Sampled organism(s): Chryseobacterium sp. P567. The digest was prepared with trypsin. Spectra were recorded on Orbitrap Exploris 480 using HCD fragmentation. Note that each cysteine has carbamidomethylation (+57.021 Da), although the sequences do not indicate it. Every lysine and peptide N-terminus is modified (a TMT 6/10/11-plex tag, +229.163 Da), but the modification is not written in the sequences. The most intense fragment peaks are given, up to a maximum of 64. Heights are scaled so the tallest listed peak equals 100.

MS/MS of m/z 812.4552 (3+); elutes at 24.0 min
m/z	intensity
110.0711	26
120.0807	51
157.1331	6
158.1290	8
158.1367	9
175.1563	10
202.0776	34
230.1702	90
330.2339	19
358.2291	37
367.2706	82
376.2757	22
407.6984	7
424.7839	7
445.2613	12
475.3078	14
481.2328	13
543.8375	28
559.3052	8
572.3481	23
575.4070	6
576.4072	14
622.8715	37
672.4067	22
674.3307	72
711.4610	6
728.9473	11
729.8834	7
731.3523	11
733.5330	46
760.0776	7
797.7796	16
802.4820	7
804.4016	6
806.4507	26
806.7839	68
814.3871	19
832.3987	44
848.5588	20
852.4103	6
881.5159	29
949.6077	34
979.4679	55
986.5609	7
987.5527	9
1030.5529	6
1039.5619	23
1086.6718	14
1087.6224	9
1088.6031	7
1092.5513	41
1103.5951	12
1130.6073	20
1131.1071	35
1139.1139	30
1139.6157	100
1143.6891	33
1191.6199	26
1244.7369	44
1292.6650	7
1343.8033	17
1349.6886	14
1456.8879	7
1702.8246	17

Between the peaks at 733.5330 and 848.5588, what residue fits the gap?
A gap of 115.0258 fits aspartate (D), residue mass 115.0269.

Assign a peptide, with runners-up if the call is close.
{"QSNDGTFLVTGHTDKK": "99%"}

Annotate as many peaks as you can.
  110.0711 imm H
  120.0807 imm F
  230.1702 cleaved tag
  330.2339 a1
  358.2291 b1
  367.2706 y2++
  376.2757 y1
  424.7839 y3++
  445.2613 b2
  475.3078 y4++
  543.8375 y5++
  559.3052 b3
  572.3481 y6++
  622.8715 y7++
  672.4067 y8++
  674.3307 b4
  728.9473 y9++
  731.3523 b5
  733.5330 y2
  802.4820 y10++
  804.4016 a6
  806.4507 precursor-H2O+++
  806.7839 precursor-NH3+++
  814.3871 b6-H2O
  832.3987 b6
  848.5588 y3
  881.5159 y12++
  949.6077 y4
  979.4679 b7
  1030.5529 b15++
  1039.5619 y15++
  1086.6718 y5
  1092.5513 b8
  1143.6891 y6
  1191.6199 b9
  1244.7369 y7
  1292.6650 b10
  1343.8033 y8
  1349.6886 b11
  1456.8879 y9
  1702.8246 b14

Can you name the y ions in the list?
y1, y2, y3, y4, y5, y6, y7, y8, y9, y10, y12 and y15.